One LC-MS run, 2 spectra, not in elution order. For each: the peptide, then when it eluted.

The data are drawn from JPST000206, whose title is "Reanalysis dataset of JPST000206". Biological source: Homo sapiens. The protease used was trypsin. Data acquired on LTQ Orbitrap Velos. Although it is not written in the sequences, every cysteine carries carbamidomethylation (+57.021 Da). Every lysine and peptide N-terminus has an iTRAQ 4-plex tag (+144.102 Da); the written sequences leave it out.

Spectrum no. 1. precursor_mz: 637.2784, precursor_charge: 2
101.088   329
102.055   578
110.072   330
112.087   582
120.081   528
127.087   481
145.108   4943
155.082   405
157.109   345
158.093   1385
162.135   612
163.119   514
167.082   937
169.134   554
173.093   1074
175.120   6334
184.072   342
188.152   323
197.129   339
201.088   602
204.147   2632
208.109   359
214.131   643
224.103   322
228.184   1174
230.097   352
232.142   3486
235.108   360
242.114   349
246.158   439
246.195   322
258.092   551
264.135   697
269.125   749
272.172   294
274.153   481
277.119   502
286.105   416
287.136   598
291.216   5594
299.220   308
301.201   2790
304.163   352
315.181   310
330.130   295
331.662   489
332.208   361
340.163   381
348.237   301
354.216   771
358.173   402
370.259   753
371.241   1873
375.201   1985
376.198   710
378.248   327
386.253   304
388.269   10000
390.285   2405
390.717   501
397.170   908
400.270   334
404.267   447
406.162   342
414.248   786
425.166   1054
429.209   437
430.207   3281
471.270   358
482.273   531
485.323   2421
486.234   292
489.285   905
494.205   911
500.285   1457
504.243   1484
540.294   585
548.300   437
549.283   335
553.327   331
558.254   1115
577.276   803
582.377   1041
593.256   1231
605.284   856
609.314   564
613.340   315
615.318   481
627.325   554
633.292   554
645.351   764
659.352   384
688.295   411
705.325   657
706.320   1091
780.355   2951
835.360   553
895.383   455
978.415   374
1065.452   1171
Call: SM[Oxidation]DFEEAER
Confidence: confident, 99%
Assigned peaks: {"y1 +R": 175.120, "y2 +E": 304.163, "y3 +A": 375.201, "y4 +E": 504.243, "y5 +E": 633.292, "y6 +F": 780.355, "y7 +D": 895.383, "b1 +S": 232.142, "b3 +M[Oxidation]D": 494.205, "y1-H2O": 157.109, "y1-NH3": 158.093, "y2-NH3": 287.136, "y3-NH3": 358.173, "y4-H2O": 486.234, "y8-CH4SO": 978.415, "b2-CH4SO": 315.181, "b3-CH4SO": 430.207, "b4-CH4SO": 577.276, "b5-CH4SO": 706.320, "b6-CH4SO": 835.360, "a1": 204.147, "precursor-CH4SO++": 605.284, "internal-EEA": 330.130, "internal-FEE": 406.162, "immonium E": 102.055, "immonium R-NH3": 112.087, "immonium F": 120.081, "whole tag": 145.108}
Eluted at 23.2 min

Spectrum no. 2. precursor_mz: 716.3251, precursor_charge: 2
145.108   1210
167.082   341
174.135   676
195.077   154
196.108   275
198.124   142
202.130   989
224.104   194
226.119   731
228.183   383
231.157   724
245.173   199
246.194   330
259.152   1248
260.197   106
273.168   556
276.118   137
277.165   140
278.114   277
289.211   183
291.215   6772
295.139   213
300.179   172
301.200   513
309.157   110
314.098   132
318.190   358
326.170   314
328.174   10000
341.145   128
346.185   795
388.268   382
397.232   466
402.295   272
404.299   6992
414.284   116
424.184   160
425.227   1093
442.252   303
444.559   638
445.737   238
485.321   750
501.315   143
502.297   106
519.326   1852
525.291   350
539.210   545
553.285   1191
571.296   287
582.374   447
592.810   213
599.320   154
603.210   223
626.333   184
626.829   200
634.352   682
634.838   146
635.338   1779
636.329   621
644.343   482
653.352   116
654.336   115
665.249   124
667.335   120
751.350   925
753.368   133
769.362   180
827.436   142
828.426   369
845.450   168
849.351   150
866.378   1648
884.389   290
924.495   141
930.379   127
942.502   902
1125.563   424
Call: GGS[Phospho]PQM[Oxidation]DDIK
Confidence: confident, 99%
Assigned peaks: {"y1 +K": 291.215, "y2 +I": 404.299, "y3 +D": 519.326, "y4 +D": 634.352, "b1 +G": 202.130, "b2 +G": 259.152, "y3-H2O": 501.315, "y3-NH3": 502.297, "y6-CH4SO": 845.450, "y7-CH4SO": 942.502, "b3-H3PO4": 328.174, "b4-H3PO4": 425.227, "b5-H3PO4": 553.285, "b8-H3PO4": 930.379, "a1": 174.135, "a2": 231.157, "precursor-H3PO4++": 667.335, "internal-PQ-CO": 198.124, "internal-PQ": 226.119, "internal-PQM[Oxidation]DD": 603.210, "whole tag": 145.108}
Eluted at 15.2 min